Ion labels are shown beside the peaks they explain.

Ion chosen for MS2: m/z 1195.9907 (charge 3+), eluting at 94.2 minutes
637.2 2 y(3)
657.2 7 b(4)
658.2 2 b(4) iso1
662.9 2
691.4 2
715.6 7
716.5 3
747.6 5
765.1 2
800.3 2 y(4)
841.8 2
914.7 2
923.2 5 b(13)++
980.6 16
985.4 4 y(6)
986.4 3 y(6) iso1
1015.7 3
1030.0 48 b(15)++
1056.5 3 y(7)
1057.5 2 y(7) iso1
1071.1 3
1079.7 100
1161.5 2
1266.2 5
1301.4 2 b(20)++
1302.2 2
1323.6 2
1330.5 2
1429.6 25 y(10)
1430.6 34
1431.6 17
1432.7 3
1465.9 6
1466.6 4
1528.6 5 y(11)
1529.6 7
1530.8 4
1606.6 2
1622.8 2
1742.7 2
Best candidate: [TMT6plex]-NPTDK[TMT6plex]PVIGISTYNVVPFEAGQYFNK[TMT6plex], probability 0.90
Calculated monoisotopic mass: 3584.9488 Da
Precursor mass error: +0.4 ppm
Share of listed intensity explained: 31%
Cleavages seen: 8 of 25
Protein's organism: Mus musculus
Residues the ladder does not order: N1-D4, K5-Y13, N14-V15, P17-E19, G21-Q22, F24-K26

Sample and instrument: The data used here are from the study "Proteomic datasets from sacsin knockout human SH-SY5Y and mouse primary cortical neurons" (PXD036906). The sample originates from Mus musculus. Digestion was done with trypsin. Fragmentation type: CID. Low-resolution MS/MS; allow 0.5 m/z on fragment masses.